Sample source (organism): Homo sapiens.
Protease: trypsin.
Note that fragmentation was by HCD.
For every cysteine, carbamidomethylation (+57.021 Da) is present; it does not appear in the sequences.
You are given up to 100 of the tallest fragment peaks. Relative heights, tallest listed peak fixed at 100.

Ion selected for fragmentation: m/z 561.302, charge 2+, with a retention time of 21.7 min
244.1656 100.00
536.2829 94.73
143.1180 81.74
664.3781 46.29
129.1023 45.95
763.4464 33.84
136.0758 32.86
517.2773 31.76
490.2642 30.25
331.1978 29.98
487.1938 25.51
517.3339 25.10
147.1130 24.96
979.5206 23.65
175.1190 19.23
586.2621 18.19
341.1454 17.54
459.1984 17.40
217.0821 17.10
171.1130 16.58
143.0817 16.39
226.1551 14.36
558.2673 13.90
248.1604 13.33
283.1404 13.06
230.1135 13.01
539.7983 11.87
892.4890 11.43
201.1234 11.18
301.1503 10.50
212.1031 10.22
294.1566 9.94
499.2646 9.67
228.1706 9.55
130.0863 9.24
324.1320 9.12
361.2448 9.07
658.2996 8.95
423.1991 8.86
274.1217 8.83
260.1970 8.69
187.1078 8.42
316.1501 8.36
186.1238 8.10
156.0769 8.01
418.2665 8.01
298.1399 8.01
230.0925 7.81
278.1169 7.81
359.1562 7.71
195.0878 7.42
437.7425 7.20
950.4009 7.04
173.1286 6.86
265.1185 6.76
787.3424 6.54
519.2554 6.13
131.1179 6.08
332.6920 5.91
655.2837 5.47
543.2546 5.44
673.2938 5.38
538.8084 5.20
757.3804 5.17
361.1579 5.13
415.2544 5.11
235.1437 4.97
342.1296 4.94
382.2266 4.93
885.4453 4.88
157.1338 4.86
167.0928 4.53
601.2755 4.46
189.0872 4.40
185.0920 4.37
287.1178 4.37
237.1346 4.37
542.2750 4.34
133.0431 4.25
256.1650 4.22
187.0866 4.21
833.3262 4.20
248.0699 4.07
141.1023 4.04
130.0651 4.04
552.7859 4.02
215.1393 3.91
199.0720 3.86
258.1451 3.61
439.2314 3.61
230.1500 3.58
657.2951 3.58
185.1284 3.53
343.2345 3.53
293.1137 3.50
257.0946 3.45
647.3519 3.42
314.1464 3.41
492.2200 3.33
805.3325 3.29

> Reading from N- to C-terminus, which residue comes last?
Arginine (R).

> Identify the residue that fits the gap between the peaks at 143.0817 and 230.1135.
The step is 87.0318; serine (S) has residue mass 87.0320 and matches it.

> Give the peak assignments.
136.0758 immonium Y
143.0817 b1
175.1190 y1
212.1031 b2-H2O
230.1135 b2
298.1399 internal SEV-H2O
316.1501 internal SEV
332.6920 y5²⁺
341.1454 b3-H2O
359.1562 b3
382.2266 y6²⁺
437.7425 y7-H2O²⁺
439.2314 y3
490.2642 y8²⁺
519.2554 y4-NH3
536.2829 y4
552.7859 precursor-NH3²⁺
647.3519 y5-NH3
664.3781 y5
763.4464 y6
892.4890 y7
979.5206 y8

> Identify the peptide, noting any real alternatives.
[Carbamyl]-VSEVKPTYR (0.99)

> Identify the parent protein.
Transcriptional activator protein Pur-alpha (PURA, Q00577), residues 246 to 254.

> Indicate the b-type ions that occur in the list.
b1, b2 and b3.